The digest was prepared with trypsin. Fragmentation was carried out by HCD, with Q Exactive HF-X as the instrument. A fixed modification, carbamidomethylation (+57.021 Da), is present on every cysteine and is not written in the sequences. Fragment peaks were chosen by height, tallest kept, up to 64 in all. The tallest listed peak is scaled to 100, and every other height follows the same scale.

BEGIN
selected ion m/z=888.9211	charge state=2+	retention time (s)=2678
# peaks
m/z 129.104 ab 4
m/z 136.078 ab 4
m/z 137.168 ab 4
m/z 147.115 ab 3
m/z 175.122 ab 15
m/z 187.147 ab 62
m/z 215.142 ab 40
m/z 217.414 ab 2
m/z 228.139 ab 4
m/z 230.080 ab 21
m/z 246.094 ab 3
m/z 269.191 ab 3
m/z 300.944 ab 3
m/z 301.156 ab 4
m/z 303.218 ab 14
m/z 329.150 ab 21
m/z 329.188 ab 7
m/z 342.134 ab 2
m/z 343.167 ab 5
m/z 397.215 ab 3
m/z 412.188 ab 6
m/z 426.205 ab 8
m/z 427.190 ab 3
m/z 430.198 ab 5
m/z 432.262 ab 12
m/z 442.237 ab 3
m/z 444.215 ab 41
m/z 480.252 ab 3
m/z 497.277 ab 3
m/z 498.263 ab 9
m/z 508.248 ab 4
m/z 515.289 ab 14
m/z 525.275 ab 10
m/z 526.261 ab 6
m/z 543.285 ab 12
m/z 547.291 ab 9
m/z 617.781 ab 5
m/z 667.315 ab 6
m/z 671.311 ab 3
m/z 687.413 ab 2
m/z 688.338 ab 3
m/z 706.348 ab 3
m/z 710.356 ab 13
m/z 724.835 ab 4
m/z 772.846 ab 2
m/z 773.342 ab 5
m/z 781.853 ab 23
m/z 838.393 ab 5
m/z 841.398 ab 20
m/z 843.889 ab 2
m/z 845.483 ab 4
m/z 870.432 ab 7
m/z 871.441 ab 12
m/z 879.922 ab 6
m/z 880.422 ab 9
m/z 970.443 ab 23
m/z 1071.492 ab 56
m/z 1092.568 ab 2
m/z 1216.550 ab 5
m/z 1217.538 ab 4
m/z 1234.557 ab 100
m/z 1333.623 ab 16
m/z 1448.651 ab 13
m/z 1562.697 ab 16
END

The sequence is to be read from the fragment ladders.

Given a precursor m/z of 888.9211 and a charge of 2+, the neutral mass equals 1775.828 Da.

y ions, from the C-terminus, starting at water plus a proton (19.018):
y1 175.122: +156.104 = R
y2 303.218: +128.096 = K
y3 432.262: +129.044 = E
y4 547.291: +115.029 = D
y5 710.356: +163.065 = Y
y6 841.398: +131.042 = M
y7 970.443: +129.045 = E
y8 1071.492: +101.049 = T
y9 1234.557: +163.065 = Y
y10 1333.623: +99.066 = V
y11 1448.651: +115.028 = D
y12 1562.697: +114.046 = N
Last y -> MH+ (whole peptide): 214.14 = a gap that may be L/I + T (this step gives no order)

b fragments, read from the N-terminus, starting with one proton (1.007):
b2 215.142: +214.135 = a gap that may be L/I + T (this step gives no order)
b3 329.188: +114.046 = N
b4 444.215: +115.027 = D
b5 543.285: +99.070 = V
b6 706.348: +163.063 = Y

So far the sequence reads <gap 214.135>NDVYTEMYDEKR, with masses in place of the unread parts.

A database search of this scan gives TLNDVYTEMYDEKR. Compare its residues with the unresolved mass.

214.135 = TL (calculated 214.132)
Whole peptide: calculated 1775.804 Da, measured 1775.828.

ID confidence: very strong
Assigned peaks: 1234.56 (y9), 187.15 (a2), 1071.49 (y8), 444.22 (b4), 215.14 (b2), 781.85 (y12^2), 970.44 (y7), 329.15 (int(NDV)), 230.08 (int(ND)), 841.40 (y6), 1333.62 (y10), 1562.70 (y12), 175.12 (y1), 303.22 (y2), 515.29 (a5), 710.36 (y5), 1448.65 (y11), 432.26 (y3), 543.29 (b5), 525.28 (b5-H2O), 880.42 (prec-H2O^2 isotope), 547.29 (y4), 426.21 (b4-H2O), 329.19 (b3), 667.32 (y10^2), 526.26 (b5-NH3), 879.92 (prec-H2O^2), 343.17 (int(LND)), 838.39 (y13^2), 773.34 (y12-NH3^2), 617.78 (y9^2), 1216.55 (y9-H2O), 1217.54 (y9-NH3), 724.84 (y11^2), 228.14 (int(LN)), 136.08 (immonium Y), 427.19 (b4-NH3), 688.34 (b6-H2O), 706.35 (b6), 442.24 (int(LNDV)), 772.85 (y12-H2O^2)